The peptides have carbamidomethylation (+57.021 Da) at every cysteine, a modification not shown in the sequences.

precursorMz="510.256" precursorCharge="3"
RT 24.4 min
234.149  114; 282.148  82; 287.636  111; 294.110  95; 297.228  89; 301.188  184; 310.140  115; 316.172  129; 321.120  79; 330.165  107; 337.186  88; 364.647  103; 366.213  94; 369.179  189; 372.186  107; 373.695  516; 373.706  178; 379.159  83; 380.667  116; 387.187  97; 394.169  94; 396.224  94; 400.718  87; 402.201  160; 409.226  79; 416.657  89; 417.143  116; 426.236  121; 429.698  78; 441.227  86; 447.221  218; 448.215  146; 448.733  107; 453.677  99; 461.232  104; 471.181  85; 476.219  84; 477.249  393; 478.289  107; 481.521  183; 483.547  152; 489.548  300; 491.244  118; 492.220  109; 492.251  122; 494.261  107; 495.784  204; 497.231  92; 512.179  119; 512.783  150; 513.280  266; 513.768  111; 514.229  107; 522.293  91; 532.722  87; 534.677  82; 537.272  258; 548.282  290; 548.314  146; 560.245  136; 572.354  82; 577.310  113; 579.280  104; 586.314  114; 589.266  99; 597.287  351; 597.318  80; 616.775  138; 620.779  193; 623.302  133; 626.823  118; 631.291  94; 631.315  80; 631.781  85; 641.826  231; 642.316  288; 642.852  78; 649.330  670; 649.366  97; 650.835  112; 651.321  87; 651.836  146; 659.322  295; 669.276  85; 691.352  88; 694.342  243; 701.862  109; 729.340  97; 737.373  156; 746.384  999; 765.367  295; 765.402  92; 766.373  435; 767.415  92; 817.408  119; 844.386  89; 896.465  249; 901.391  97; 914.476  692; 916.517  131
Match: EVEEKPAPTAWGSK
Certainty: very strong, 99%
PTMs: none
Molecular formula: C68H105N17O23
Intensity explained: 47%
Bond coverage: 9 of 13
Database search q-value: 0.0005
Measured neutral mass: 1527.746 Da
Residues the ladder does not order: E1-V2, E4-K5, W11-G12, S13-K14
Fragment annotation: 746.384 y(7) | 914.476 y(9) | 649.330 y(6) | 373.695 y(7)++ | 766.373 b(7)-NH3 | 477.249 y(4) | 597.287 b(5)-H2O | 765.367 b(7)-H2O | 548.282 y(5) | 642.316 y(12)-NH3++ | 513.280 y(10)-NH3++ | 896.465 y(9)-H2O | 694.342 b(6)-H2O | 641.826 y(12)-H2O++ | 369.179 int EEK-H2O | 512.783 y(10)-H2O++ | 426.236 int EKPA | 817.408 y(8) | 491.244 b(9)++ | 234.149 y(2) | 586.314 y(11)++ | 577.310 y(11)-H2O++ | 650.835 y(12)++ | 330.165 a(3) | 448.733 y(9)-H2O++ | 387.187 int EEK | 691.352 y(13)-H2O++ | 631.315 y(6)-H2O

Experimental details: The study characterises the host–parasite interface between Ligula intestinalis plerocercoids and their fish host, the common bream. Proteomes of tegumental washes from the parasite surface and of body cavity washes from infected and uninfected bream were compared, with each sample run in duplicate. Conditions of this sample: extract: PBS wash with protease inhibitors. The peptides come from proteins digested with trypsin. Instrument = timsTOF Pro.